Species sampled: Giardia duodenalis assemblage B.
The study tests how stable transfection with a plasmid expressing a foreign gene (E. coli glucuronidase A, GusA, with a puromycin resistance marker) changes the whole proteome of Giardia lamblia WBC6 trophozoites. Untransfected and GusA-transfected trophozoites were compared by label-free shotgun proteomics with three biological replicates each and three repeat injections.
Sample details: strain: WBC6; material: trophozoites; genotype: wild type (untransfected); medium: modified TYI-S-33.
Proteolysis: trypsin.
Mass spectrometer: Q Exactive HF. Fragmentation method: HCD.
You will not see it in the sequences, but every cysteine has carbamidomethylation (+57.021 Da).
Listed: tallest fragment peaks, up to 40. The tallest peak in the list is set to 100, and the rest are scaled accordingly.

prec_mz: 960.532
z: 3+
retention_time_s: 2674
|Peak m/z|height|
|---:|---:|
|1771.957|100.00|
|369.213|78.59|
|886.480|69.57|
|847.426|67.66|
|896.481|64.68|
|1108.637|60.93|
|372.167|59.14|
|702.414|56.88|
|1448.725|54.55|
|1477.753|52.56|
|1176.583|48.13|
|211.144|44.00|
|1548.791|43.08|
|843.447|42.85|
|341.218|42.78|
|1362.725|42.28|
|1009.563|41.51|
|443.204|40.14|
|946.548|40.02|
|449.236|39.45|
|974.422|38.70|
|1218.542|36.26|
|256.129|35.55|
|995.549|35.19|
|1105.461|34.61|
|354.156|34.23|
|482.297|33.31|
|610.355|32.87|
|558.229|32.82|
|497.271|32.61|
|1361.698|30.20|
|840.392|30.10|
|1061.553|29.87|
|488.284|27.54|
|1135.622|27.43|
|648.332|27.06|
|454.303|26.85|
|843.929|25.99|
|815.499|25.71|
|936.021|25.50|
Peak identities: 449.24 = y(5); 648.33 = y(7) +AQ; 847.43 = y(9) +AQ; 1061.55 = y(11) +TI; 1176.58 = y(12) +D; 1361.70 = y(14) +GK; 1448.73 = y(15) +S; 1771.96 = y(18) +PII; 886.48 = y(18)++; 936.02 = y(19)++ +V; 1135.62 = y(23)++; 211.14 = b(2) +IP; 369.21 = b(4) +SA; 482.30 = b(5) +I; 610.36 = b(6) +Q; 896.48 = b(9) +SQA; 1009.56 = b(10) +I; 1108.64 = b(11) +V; 341.22 = a(4); 454.30 = a(5); 256.13 = int(PSA); 497.27 = int(PSAIQ)
Possible peptides:
1) IPSAIQSQAIVPIISGKDTIAQAQSGTGK - 99%
Modifications: none
Chemical formula: C125H215N35O42
Calculated mass: 2878.5764 Da
Matched intensity: 59%
Backbone bonds with an ion: 14 of 28
Observed mass: 2878.574 Da
Residues whose order the peaks leave open: I1-P2, S3-A4, S7-A9, P12-I14, G16-K17, T19-I20, A21-Q22, A23-Q24, S25-K29